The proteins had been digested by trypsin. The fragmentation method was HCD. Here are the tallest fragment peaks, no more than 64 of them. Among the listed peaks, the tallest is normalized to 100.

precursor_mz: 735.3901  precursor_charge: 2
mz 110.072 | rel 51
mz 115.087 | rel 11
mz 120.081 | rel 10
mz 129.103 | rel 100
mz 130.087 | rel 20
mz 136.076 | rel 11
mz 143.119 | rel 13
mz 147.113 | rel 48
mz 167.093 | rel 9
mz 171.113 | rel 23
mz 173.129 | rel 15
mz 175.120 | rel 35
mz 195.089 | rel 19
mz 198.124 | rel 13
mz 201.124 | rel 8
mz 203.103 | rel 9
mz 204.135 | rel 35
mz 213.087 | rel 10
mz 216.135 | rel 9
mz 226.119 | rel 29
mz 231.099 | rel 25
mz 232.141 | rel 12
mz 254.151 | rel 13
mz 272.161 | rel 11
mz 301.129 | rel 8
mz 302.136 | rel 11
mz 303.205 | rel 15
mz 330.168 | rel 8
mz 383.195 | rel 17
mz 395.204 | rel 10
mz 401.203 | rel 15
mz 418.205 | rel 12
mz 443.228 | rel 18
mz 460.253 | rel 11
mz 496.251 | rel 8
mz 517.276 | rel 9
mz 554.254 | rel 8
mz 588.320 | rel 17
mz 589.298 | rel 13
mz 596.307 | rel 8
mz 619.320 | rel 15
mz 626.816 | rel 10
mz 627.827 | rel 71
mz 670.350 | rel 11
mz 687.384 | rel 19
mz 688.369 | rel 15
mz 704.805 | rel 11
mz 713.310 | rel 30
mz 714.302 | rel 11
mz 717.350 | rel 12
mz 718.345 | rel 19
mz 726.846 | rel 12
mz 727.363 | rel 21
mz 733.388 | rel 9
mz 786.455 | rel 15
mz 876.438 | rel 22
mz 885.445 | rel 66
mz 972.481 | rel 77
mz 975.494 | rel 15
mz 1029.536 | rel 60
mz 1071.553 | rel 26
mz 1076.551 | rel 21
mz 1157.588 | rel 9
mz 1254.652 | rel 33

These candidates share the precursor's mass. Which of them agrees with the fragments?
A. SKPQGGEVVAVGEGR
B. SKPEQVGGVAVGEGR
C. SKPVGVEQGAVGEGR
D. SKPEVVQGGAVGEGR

A, that is, SKPQGGEVVAVGEGR.

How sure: 0.99
Annotated peaks: 627.827 = y13++, 1029.536 = y11, 175.120 = y1, 1254.652 = y13, 687.384 = y7, 383.195 = b8-H2O++, 588.320 = y6, 619.320 = y13-NH3++, 786.455 = y8, 198.124 = b2-H2O, 232.141 = y2, 418.205 = y4, 670.350 = y7-NH3, 1157.588 = y12, 216.135 = b2, 517.276 = y5